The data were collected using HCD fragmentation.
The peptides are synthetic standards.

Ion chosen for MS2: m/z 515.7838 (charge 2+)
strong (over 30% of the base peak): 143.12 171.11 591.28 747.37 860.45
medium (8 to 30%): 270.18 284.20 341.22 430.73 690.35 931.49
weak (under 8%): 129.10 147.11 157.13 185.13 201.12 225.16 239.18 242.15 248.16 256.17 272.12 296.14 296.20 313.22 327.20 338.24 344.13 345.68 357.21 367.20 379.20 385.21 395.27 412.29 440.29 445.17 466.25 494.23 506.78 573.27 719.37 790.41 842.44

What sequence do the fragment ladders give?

Since the precursor at m/z 515.7838 has charge 2+, its neutral mass is 1029.553 Da.

Reading from the C-terminal end, the y series starts at water plus a proton (19.018):
y1 147.11: +128.09 = K
y2 248.16: +101.05 = T
y3 379.20: +131.04 = M
y4 494.23: +115.03 = D
y5 591.28: +97.05 = P
y6 690.35: +99.07 = V
y7 747.37: +57.02 = G
y8 860.45: +113.08 = L/I
y9 931.49: +71.04 = A
Remainder from the last y ion to MH+: 99.07 = V

b-ion ladder, read starting at the N-terminus, from a single proton (1.007):
b2 171.11: +170.10 = a gap that fits A + V, or G + L/I (order open)
b3 284.20: +113.09 = L/I
b4 341.22: +57.02 = G
b5 440.29: +99.07 = V

Peptide matched to the spectrum: VALGVPDMTK, computed mass 1029.553 Da. These steps cannot tell L from I.

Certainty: 0.99
Identified fragments: 129.10 -> y1-H2O, 143.12 -> a2, 147.11 -> y1, 157.13 -> int AL-CO, 171.11 -> b2, 185.13 -> int AL, 242.15 -> int ALG, 248.16 -> y2, 270.18 -> int LGV, 284.20 -> b3, 296.14 -> y5 2+, 313.22 -> a4, 341.22 -> b4, 344.13 -> int PDM, 345.68 -> y6 2+, 379.20 -> y3, 412.29 -> a5, 430.73 -> y8 2+, 440.29 -> b5, 445.17 -> int PDMT, 466.25 -> y9 2+, 494.23 -> y4, 506.78 -> precursor-H2O 2+, 573.27 -> y5-H2O, 591.28 -> y5, 690.35 -> y6, 747.37 -> y7, 842.44 -> y8-H2O, 860.45 -> y8, 931.49 -> y9